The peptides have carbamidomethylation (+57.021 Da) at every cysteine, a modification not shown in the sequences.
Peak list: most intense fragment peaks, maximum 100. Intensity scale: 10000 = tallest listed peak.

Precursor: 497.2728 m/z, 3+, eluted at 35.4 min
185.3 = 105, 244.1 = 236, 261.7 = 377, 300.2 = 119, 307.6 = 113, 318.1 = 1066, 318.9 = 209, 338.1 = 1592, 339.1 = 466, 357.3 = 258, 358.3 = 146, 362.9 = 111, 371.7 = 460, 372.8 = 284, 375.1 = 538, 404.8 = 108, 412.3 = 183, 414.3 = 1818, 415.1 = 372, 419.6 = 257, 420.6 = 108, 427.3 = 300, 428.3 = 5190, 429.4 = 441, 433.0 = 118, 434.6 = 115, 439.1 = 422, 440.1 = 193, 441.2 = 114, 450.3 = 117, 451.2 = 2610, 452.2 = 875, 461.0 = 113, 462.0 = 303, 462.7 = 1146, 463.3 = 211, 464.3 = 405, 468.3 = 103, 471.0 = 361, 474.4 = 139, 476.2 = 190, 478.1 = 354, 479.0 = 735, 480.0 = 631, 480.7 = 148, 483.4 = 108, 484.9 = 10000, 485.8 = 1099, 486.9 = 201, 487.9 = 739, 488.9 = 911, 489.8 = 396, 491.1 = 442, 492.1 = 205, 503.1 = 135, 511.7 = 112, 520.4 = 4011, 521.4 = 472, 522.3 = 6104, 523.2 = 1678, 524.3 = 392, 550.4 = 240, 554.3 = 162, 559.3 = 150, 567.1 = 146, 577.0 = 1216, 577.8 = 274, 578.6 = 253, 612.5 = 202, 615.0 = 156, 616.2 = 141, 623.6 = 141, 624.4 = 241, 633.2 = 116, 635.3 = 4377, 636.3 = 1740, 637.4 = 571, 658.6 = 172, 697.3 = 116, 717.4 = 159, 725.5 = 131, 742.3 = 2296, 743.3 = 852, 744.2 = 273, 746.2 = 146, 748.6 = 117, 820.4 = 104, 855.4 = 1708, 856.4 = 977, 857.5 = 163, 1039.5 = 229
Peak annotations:
- 338.1: y2 +YR
- 451.2: y3 +I
- 522.3: y4 +A
- 261.7: y4²⁺
- 635.3: y5 +L
- 318.1: y5²⁺
- 244.1: b2 +DQ
- 742.3: b6
- 371.7: b6²⁺
- 855.4: b7 +I
- 428.3: b7²⁺
- 484.9: b8²⁺ +L
- 1039.5: b9 +A
- 520.4: b9²⁺
- 577.0: b10²⁺ +I
- 452.2: y3+i
- 523.2: y4+i
- 636.3: y5+i
- 743.3: b6+i
- 856.4: b7+i
Peptide: DQLEQQILAIYR
Assignment confidence: 99%
Elemental formula: C66H108N18O21
Error: +2.0 ppm
Matched intensity: 69%
Backbone bonds with an ion: 6 of 11
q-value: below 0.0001
Neutral mass: 1488.797 Da
Residues whose order the peaks leave open: D1-Q2, L3-Q6, Y11-R12

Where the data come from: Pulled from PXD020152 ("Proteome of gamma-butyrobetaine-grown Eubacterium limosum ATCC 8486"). Species of origin: Eubacterium limosum. Sample conditions: strain: ATCC 8486; genome: CP019962.1; material: cells; treatment: gamma-butyrobetaine as growth substrate; dose: 50 mM; medium: defined anaerobic low salt medium. Protease used: trypsin. The measurements were made on Orbitrap Fusion. Fragments were measured at unit resolution, so match them within 0.5 m/z.